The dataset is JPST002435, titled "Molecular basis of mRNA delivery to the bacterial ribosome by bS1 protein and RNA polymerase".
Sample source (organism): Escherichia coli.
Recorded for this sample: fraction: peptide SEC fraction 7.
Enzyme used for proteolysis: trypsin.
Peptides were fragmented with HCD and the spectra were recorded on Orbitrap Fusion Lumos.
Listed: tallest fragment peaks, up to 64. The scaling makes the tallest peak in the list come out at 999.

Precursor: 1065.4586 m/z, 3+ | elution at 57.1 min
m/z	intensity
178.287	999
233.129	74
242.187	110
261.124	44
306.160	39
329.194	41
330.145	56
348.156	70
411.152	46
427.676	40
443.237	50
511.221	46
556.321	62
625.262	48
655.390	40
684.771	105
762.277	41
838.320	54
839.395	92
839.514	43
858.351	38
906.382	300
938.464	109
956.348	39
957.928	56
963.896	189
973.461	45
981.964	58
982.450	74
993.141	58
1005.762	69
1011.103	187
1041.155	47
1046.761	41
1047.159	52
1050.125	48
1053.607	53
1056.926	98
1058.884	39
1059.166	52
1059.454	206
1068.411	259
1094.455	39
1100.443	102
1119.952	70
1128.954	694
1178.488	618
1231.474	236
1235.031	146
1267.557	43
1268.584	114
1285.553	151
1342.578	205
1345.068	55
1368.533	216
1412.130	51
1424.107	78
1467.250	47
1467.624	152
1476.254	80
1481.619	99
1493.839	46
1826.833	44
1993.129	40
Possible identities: {"YPSYNTIVGSGEN(deam)GC(cam)ILHYTENEC(cam)EMR": 0.98}
PTMs: deamidation on N13, carbamidomethylation on C15 and carbamidomethylation on C24
Molecular formula: C134H200N36O49S3
Monoisotopic mass: 3193.3427 Da
Share of listed intensity explained: 67%
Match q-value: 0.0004
Measured neutral mass: 3193.354 Da
Order not shown by the fragments: G11-E12, G14-I16, T20-E21, N22-E25, M26-R27
Labelled peaks: {"a2": 233.129, "b2": 261.124, "y2": 306.160, "b3-H2O": 330.145, "b3": 348.156, "y6-NH3++": 411.152, "b4": 511.221, "b5": 625.262, "y10++": 684.771, "y6": 838.320, "b7": 839.395, "y14++": 906.382, "b8": 938.464, "y15++": 963.896, "b18++": 982.450, "y26+++": 1011.103, "y17++": 1056.926, "parent-H2O+++": 1059.454, "y8": 1068.411, "y18++": 1100.443, "y19-H2O++": 1119.952, "y19++": 1128.954, "y20++": 1178.488, "y9": 1231.474, "y21++": 1235.031, "b12": 1268.584, "y22++": 1285.553, "y23++": 1342.578, "y10": 1368.533, "y24++": 1424.107, "y25++": 1467.624, "y11": 1481.619, "b17": 1826.833}